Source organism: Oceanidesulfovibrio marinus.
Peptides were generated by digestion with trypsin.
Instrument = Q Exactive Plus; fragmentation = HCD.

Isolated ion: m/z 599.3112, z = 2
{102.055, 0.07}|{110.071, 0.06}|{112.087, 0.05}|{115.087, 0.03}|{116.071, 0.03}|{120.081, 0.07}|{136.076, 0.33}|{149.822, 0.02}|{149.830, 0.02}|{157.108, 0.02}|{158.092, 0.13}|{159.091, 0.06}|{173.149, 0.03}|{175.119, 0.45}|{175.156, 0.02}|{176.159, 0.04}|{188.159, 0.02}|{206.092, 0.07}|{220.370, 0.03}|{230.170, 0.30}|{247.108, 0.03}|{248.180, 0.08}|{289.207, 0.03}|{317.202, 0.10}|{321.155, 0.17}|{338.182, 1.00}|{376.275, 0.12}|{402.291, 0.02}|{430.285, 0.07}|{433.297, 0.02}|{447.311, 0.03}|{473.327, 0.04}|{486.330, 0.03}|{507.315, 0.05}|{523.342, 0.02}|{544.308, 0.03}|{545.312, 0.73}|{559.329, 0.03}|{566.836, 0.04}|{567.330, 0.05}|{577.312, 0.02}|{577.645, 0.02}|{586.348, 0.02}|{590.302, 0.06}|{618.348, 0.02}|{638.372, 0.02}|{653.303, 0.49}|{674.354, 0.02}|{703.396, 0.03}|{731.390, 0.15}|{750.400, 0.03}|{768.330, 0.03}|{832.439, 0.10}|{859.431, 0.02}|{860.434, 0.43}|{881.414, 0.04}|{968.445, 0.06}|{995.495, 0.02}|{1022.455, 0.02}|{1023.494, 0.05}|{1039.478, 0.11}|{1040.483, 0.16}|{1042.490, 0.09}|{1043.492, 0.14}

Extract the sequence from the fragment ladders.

The precursor's neutral mass is 1196.608 Da, given m/z 599.3112 and charge 2+.

From the C-terminus, the y series, with water plus one proton (19.018) as its origin:
y1 175.119: +156.101 = R
y2 338.182: +163.063 = Y
y4 653.303: +315.121 = possibly E + W (order not shown)
y5 768.330: +115.027 = D
y6 881.414: +113.084 = L/I
Last y -> MH+ (whole peptide): 316.20 = S with the terminal +229.16

Stepping through the b ions from the N-terminus, beginning from a proton (1.007):
b1 317.202: +316.195 = S with the terminal +229.16
b2 430.285: +113.083 = L/I
b3 545.312: +115.027 = D
b4 731.390: +186.078 = W
b5 860.434: +129.044 = E
b6 1023.494: +163.060 = Y
Delta mass, final b ion to full peptide (MH+ minus water): 156.11 = R

The match is the peptide (+229.16)-SLDWEYR. Its calculated mass is 1196.603 Da. Note that the steps do not separate L from I.

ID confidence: near certain
Assigned peaks: 338.18 -> y2; 545.31 -> b3; 653.30 -> y4; 175.12 -> y1; 860.43 -> b5; 136.08 -> imm Y; 230.17 -> cleaved tag; 321.16 -> y2-NH3; 731.39 -> b4; 158.09 -> y1-NH3; 832.44 -> a5; 317.20 -> b1; 102.06 -> imm E; 430.29 -> b2; 159.09 -> imm W; 590.30 -> precursor-H2O++; 1023.49 -> b6; 112.09 -> imm R-NH3; 881.41 -> y6; 289.21 -> a1; 703.40 -> a4; 768.33 -> y5; 402.29 -> a2; 995.50 -> a6; 157.11 -> y1-H2O